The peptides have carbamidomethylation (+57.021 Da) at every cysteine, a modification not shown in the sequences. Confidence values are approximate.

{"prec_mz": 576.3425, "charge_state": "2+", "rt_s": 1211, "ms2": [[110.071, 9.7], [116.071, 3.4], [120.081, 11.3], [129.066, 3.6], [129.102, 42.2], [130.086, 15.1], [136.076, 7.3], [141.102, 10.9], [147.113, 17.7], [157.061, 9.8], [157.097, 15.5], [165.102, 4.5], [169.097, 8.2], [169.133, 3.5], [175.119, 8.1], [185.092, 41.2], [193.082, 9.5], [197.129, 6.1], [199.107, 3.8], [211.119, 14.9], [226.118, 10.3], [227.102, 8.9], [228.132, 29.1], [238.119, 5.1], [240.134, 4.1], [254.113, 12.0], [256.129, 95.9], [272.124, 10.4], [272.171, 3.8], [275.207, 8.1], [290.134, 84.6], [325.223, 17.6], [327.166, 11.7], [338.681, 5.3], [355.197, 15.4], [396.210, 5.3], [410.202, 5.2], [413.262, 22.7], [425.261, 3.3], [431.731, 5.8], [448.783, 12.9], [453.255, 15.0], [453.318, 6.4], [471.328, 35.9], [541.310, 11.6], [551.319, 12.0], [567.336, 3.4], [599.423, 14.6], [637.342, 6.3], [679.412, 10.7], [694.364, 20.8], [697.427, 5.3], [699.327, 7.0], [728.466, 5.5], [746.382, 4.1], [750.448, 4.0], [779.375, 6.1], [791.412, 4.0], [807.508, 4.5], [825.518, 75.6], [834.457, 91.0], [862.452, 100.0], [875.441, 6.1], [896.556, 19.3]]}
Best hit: (fo)-QVAPEKPVKK (confidence 90%)
PTMs: formylation on the N-terminus; Chemical formula: C52H90N14O15; Error: -0.5 ppm; Matched intensity: 45%; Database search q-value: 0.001; Precursor neutral mass: 1150.670 Da; Order not fixed by the main ion series: P7-V8
Assignments:
- b2, 256.129
- y7, 825.518
- y1-18, 129.102
- y4, 471.328
- a2, 228.132
- y7(2+), 413.262
- y8, 896.556
- y1, 147.113
- internal-KPV, 325.223
- internal-PEK, 355.197
- y1-17, 130.086
- y5, 599.423
- y8(2+), 448.783
- internal-PEKPV, 551.319
- b3, 327.166
- internal-PEKPVK, 679.412
- b1, 157.061
- y2, 275.207
- y4-18, 453.318
- y6, 728.466
- b2-18, 238.119
- y7-18, 807.508
- a1, 129.066
- precursor-18(2+), 567.336

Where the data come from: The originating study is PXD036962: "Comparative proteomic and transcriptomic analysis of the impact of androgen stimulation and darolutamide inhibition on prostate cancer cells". The sample was taken from Homo sapiens. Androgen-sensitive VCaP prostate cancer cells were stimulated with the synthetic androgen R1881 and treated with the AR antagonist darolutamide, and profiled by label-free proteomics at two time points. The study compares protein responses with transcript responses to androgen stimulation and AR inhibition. Conditions of this sample: strain: VCaP; material: prostate cancer cell line. Cleavage enzyme: trypsin. The fragmentation method was HCD, and the measurements were made on Q Exactive Plus.